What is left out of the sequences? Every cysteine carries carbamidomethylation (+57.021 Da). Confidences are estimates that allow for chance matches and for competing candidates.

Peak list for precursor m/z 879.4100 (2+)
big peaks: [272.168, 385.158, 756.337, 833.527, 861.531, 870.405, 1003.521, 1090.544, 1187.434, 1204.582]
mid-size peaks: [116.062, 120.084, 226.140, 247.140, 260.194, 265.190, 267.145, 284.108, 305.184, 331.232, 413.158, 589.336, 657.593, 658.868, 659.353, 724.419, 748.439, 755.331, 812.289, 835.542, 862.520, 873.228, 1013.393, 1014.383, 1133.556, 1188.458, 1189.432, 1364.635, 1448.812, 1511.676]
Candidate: VFFCNSGTEANEAAIK (prob. 0.90)
PTMs: only the fixed ones | Monoisotopic mass: 1756.8090 Da | Mass error: -2.0 ppm | Bond coverage: 7 of 15 | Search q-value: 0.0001 | Observed mass: 1756.805 Da | Order not fixed by the main ion series: V1-F2, G7-A13, I15-K16
Fragment matches: 247.140: b2, 260.194: y2, 331.232: y3, 755.331: b6, 756.337: y14²⁺, 870.405: prec-H2O²⁺, 1003.521: y10, 1090.544: y11, 1204.582: y12, 1364.635: y13, 1511.676: y14

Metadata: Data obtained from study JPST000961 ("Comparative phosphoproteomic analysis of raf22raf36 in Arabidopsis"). Material from Arabidopsis thaliana was analysed. The sample was digested using trypsin. Instrument: TripleTOF 5600.